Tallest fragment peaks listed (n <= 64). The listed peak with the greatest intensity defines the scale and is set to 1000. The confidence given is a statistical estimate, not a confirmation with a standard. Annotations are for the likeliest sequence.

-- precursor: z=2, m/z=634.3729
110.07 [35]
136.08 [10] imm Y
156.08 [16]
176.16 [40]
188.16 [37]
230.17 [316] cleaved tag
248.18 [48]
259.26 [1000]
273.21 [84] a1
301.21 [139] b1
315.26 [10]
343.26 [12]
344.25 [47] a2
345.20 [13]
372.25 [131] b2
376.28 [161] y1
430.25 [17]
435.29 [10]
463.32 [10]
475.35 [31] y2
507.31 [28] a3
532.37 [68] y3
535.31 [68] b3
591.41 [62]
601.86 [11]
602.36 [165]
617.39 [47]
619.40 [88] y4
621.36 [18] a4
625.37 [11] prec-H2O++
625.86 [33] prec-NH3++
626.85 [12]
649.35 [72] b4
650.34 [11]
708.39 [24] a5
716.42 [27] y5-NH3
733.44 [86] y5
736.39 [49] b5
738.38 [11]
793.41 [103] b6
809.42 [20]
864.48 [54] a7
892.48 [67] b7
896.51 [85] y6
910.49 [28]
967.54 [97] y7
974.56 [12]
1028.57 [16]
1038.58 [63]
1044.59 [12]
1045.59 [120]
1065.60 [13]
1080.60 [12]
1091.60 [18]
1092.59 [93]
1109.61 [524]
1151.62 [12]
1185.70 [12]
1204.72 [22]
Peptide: (tmt)-AAYNSGVK(tmt) [0.99]
Elemental formula: C51[13C]8H96N12[15N]2O16 | Protein match: Na(+)/H(+) antiporter subunit G (mrpG, O05227) | Taxon: Bacillus subtilis | Neutral mass: 1266.731 Da

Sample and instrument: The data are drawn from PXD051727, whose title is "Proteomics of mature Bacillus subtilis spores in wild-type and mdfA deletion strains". Source organism: Bacillus subtilis PY79. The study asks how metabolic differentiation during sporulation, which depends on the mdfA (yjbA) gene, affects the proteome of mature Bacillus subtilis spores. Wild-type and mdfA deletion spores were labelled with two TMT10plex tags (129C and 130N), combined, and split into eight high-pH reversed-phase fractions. Experimental condition: strain: PY79; material: mature spores; extract: high pH reversed-phase peptide fraction; fraction: 4. Proteins were digested with trypsin. The instrument was Orbitrap Fusion.